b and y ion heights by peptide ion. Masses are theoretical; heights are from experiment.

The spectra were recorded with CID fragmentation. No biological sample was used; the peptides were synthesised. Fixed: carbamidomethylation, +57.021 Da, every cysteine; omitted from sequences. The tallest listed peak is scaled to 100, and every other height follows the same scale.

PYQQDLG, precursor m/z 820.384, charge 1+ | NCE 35
261.123:4 b2
389.182:32 b3
432.209:4 y4
517.241:31 b4
560.267:11 y5
632.267:91 b5
723.331:3 y6
745.352:100 b6

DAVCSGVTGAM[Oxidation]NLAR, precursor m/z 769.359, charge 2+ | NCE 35
246.156:4 y2
286.140:6 b3
359.240:4 y3
446.170:5 b4
473.283:12 y4
474.750:3 y9^2+
503.261:2 y10^2+
533.202:5 b5
546.777:2 y11^2+
590.224:7 b6
620.318:18 y5
626.792:38 y12^2+
676.326:31 y13^2+
689.292:38 b7
691.356:18 y6
711.845:5 y14^2+
748.377:66 y7
790.340:21 b8
847.361:6 b9
849.425:100 y8
918.399:11 b10
948.493:15 y9
1005.515:25 y10
1065.434:8 b11
1092.547:28 y11
1179.477:3 b12
1252.577:14 y12
1292.561:10 b13
1363.598:7 b14

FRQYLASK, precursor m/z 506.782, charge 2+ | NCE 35
147.113:4 y1
234.145:25 y2
304.177:6 b2
305.182:19 y3
354.695:1 b5^2+
390.214:2 b6^2+
418.266:7 y4
432.235:3 b3
433.248:5 y7^2+
581.329:4 y5
595.299:12 b4
708.383:46 b5
709.388:27 y6
779.420:100 b6
866.452:54 b7

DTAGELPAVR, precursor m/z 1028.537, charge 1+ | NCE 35
442.277:5 y4
555.361:25 y5
587.267:1 b6
741.425:2 y7
812.462:3 y8
854.425:1 b9
913.510:100 y9

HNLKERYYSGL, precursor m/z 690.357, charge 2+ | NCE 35
252.109:28 b2
276.155:2 y3
365.193:8 b3
439.219:3 y4
444.217:2 y7^2+
471.251:3 b7^2+
493.288:5 b4
508.264:9 y8^2+
552.783:53 b8^2+
564.806:11 y9^2+
596.299:34 b9^2+
602.282:4 y5
622.331:100 b5
624.810:39 b10^2+
758.383:23 y6
778.432:8 b6
887.426:41 y7
941.495:10 b7
1015.521:52 y8
1104.558:6 b8
1128.605:77 y9
1242.648:25 y10

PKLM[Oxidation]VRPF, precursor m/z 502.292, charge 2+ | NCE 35
166.086:2 y1
226.155:38 b2
263.139:19 y2
339.239:19 b3
371.226:10 b6^2+
389.718:4 y6^2+
419.240:31 y3
453.765:58 y7^2+
486.274:6 b4
518.309:18 y4
585.343:6 b5
665.344:30 y5
741.444:19 b6
778.428:100 y6
838.497:4 b7
906.523:4 y7

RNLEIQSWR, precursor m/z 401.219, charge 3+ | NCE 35
175.119:5 y1
224.619:4 y3^2+
257.143:11 b4^2+
271.151:3 b2
288.648:28 y4^2+
313.685:31 b5^2+
345.190:28 y5^2+
361.198:14 y2
377.714:38 b6^2+
384.235:14 b3
421.230:10 b7^2+
448.230:70 y3
513.278:77 b4
514.270:20 b8^2+
576.289:100 y4
626.362:28 b5
689.373:13 y5
754.421:1 b6

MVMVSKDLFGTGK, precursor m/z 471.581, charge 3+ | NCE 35
204.134:2 y2
231.116:11 b2
362.157:5 b3
433.243:2 y8^2+
452.735:3 b8^2+
461.225:2 b4
509.272:3 y5
526.269:11 b9^2+
591.813:100 y11^2+
641.347:23 y12^2+
737.383:2 y7

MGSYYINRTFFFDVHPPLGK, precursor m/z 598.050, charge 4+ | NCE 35
189.069:3 b2
256.166:2 y5^2+
276.101:3 b3
324.695:4 y6^2+
374.229:47 y7^2+
414.271:2 y4
439.165:1 b4
493.232:4 b8^2+
505.277:3 y9^2+
511.324:31 y5
520.949:2 y13^3+
543.755:2 b9^2+
558.963:9 y14^3+
578.811:13 y10^2+
617.290:2 b10^2+
626.959:3 b15^3+
648.383:3 y6
651.012:49 y16^3+
652.345:10 y11^2+
690.824:2 b11^2+
691.661:2 b17^3+
702.869:3 y12^2+
705.367:39 y17^3+
729.356:8 b18^3+
734.377:100 y18^3+
747.451:50 y7
821.872:20 b13^2+
837.941:1 y14^2+
862.478:3 y8
894.483:2 y15^2+
976.015:1 y16^2+
1057.547:1 y17^2+
1233.572:1 b10

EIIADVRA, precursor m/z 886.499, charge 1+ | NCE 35
345.224:100 y3
356.218:2 b3
427.255:1 b4
460.251:3 y4
531.289:3 y5
542.282:2 b5
641.350:3 b6
757.457:29 y7
797.452:42 b7

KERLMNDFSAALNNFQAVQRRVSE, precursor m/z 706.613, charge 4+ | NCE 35
235.092:2 y2
358.200:1 y9^3+
386.710:2 b6^2+
387.714:1 y6^2+
414.246:1 b3
421.877:2 b11^3+
444.224:19 b7^2+
445.237:3 y11^3+
472.767:3 y8^2+
517.758:13 b8^2+
520.946:2 y13^3+
527.330:3 b4
535.600:1 b14^3+
536.797:4 y9^2+
544.625:2 y14^3+
561.274:12 b9^2+
568.304:2 y15^3+
584.623:3 b15^3+
596.793:9 b10^2+
597.315:9 y16^3+
610.331:7 y10^2+
627.309:1 b16^3+
632.311:22 b11^2+
646.363:1 y5
650.988:4 b17^3+
658.370:9 b5
667.352:14 y11^2+
684.011:4 b18^3+
684.680:7 y18^3+
688.853:19 b12^2+
724.374:52 y12^2+
726.697:2 b19^3+
745.875:4 b13^2+
772.413:9 b6
774.422:3 y6
778.731:3 b20^3+
780.916:60 y13^2+
802.896:3 b14^2+
816.434:75 y14^2+
830.764:3 b21^3+
851.953:72 y15^2+
856.103:12 y22^3+
863.787:2 b22^3+
873.490:4 y7
876.430:1 b15^2+
887.440:12 b7
892.798:30 b23^3+
895.469:100 y16^2+
899.117:29 y23^3+
940.460:1 b16^2+
944.527:3 y8
969.003:30 y17^2+
975.978:2 b17^2+
1026.516:4 y18^2+
1034.509:4 b8
1083.538:2 y19^2+
1192.578:1 b10

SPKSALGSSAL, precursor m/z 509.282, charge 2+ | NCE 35
185.092:2 b2
203.139:9 y2
290.171:6 y3
313.187:6 b3
364.701:3 b8^2+
377.203:3 y4
400.219:4 b4
408.217:11 b9^2+
417.240:7 y9^2+
434.225:100 y5
443.735:50 b10^2+
465.766:4 y10^2+
471.256:8 b5
547.309:7 y6
584.340:25 b6
641.362:7 b7
705.378:7 y8
728.394:16 b8
815.426:18 b9
833.473:3 y9
886.463:19 b10

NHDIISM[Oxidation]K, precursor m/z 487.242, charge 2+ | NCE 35
252.109:68 b2
294.148:5 y2
367.136:23 b3
381.180:32 y3
430.221:82 y7^2+
480.220:23 b4
494.264:14 y4
593.304:23 b5
607.348:32 y5
722.375:100 y6
827.372:9 b7